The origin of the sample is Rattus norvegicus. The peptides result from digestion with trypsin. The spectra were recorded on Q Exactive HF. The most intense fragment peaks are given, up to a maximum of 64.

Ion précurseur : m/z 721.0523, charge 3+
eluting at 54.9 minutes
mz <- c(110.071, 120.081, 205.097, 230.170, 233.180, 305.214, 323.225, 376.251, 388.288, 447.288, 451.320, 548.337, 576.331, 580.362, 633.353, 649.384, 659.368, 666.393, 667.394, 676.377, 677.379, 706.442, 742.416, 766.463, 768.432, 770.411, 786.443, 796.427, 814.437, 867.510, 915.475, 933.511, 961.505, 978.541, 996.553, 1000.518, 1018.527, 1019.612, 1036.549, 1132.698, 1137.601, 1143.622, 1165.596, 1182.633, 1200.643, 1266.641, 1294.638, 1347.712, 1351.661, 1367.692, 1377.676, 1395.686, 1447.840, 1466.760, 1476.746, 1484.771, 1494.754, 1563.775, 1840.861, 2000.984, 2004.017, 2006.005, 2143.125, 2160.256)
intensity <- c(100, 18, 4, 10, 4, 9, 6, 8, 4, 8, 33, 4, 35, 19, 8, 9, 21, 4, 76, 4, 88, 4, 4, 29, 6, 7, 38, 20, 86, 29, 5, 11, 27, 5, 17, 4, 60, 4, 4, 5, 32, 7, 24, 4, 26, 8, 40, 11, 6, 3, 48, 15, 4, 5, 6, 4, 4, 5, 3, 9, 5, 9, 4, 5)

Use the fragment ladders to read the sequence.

The precursor at m/z 721.0523, charge 3+, has a neutral mass of 2160.135 Da.

y ladder, starting at 19.018 for water plus a proton, read from the C-terminus:
y1 451.320: +432.302 = K(+304.21)
y2 580.362: +129.042 = E
y3 667.394: +87.032 = S
y4 766.463: +99.069 = V
y5 867.510: +101.047 = T
y6 996.553: +129.043 = E
y7 1143.622: +147.069 = F
y8 1200.643: +57.021 = G
y9 1347.712: +147.069 = F
y10 1484.771: +137.059 = H
What is left from the last y ion to MH+: 676.37 = maybe W + W, after taking off the terminal +304.21

b ions read from the N-terminal end; the starting point is a proton (1.007):
b1 376.251: +375.244 = A with the terminal +304.21
b2 447.288: +71.037 = A
b3 576.331: +129.043 = E
b4 677.379: +101.048 = T
b5 814.437: +137.058 = H
b6 961.505: +147.068 = F
b7 1018.527: +57.022 = G
b8 1165.596: +147.069 = F
b9 1294.638: +129.042 = E
b10 1395.686: +101.048 = T
b11 1494.754: +99.068 = V
MH+ - H2O - last b ion: 648.38 = a gap, not read here

The matched sequence, (+304.21)-AAETHFGFETVSEK(+304.21), has a theoretical mass of 2160.135 Da.

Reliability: very high, 99%
Ion assignments: {"Imm-H": 110.071, "Imm-F": 120.081, "internal FG": 205.097, "whole tag": 305.214, "b1": 376.251, "b2": 447.288, "y1": 451.320, "a3": 548.337, "b3": 576.331, "y2": 580.362, "y3-H2O": 649.384, "b4-H2O": 659.368, "y3": 667.394, "b4": 677.379, "y4": 766.463, "a5": 786.443, "b5-H2O": 796.427, "b5": 814.437, "y5": 867.510, "a6": 933.511, "b6": 961.505, "y6-H2O": 978.541, "y6": 996.553, "b7-H2O": 1000.518, "b7": 1018.527, "a8": 1137.601, "y7": 1143.622, "b8": 1165.596, "y8-H2O": 1182.633, "y8": 1200.643, "a9": 1266.641, "b9": 1294.638, "y9": 1347.712, "a10": 1367.692, "b10-H2O": 1377.676, "b10": 1395.686, "y10-H2O": 1466.760, "b11-H2O": 1476.746, "y10": 1484.771, "b11": 1494.754, "b12-H2O": 1563.775}